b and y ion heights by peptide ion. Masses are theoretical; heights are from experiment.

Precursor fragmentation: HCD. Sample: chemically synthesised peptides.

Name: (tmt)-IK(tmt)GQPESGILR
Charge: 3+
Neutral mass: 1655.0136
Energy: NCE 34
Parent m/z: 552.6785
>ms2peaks
175.119(53)(y1+) 288.203(3)(y2+) 343.254(11)(b1+) 350.760(14)(b2++) 379.270(9)(b3++) 386.222(9)(y7++) 443.300(100)(b4++) 458.309(4)(y4+) 491.826(2)(b5++) 545.341(31)(y5+)
556.347(40)(b6++) 599.863(11)(b7++) 628.374(67)(b8++) 657.391(27)(y10++) 674.383(5)(y6+) 684.916(55)(b9++) 741.458(25)(b10++) 771.436(40)(y7+) 885.592(5)(b4+) 956.516(6)(y9+)
END

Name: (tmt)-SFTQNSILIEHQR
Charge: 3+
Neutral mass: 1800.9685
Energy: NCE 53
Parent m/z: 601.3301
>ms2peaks
175.119(53)(y1+) 220.622(3)(y3++) 303.178(19)(y2+) 317.202(100)(b1+) 440.236(28)(y3+) 464.271(83)(b2+) 565.318(52)(b3+) 569.279(15)(y4+) 682.363(13)(y5+) 693.377(32)(b4+)
795.447(12)(y6+) 807.420(13)(b5+) 894.452(6)(b6+) 908.531(2)(y7+)
END

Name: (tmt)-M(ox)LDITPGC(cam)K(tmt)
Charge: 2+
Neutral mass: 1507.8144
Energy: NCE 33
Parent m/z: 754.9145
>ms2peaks
345.694(2)(y4++) 376.276(23)(y1+) 377.206(20)(b1+) 490.290(7)(b2+) 593.328(5)(y3+) 605.317(24)(b3+) 690.381(100)(y4+) 718.401(9)(b4+) 791.428(25)(y5+) 819.448(10)(b5+)
904.512(21)(y6+) 1019.539(7)(y7+) 1132.623(7)(y8+)
END